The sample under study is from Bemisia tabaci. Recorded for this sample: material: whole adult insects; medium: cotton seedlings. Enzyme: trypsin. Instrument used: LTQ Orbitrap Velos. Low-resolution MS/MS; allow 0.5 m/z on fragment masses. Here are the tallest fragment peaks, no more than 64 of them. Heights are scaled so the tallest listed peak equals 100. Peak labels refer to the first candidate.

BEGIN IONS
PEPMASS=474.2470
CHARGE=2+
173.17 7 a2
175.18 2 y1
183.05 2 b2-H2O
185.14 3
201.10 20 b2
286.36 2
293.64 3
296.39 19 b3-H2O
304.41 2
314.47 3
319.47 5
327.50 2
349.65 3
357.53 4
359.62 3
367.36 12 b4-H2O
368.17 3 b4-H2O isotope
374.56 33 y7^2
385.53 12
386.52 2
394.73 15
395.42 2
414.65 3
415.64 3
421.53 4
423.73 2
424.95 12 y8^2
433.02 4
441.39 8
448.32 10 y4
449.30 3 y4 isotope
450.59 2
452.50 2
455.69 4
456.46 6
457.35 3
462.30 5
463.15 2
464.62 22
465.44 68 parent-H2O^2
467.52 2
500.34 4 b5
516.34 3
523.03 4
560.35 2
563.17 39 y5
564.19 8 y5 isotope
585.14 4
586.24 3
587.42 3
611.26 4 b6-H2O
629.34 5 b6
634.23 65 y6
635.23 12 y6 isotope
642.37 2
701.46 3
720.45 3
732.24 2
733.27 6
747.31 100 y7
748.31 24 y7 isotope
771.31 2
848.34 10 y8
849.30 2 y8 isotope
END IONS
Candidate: VTIADEGSR (0.90)
Matched intensity: 73%
Backbone bonds with an ion: 7 of 8
Protein: Phosphate carrier protein, mitochondrial (BEMITA_LOCUS1464, A0A9P0A182)
Protein's organism: Bemisia tabaci
Measured neutral mass: 946.479 Da
Residues the ladder does not order: G7-S8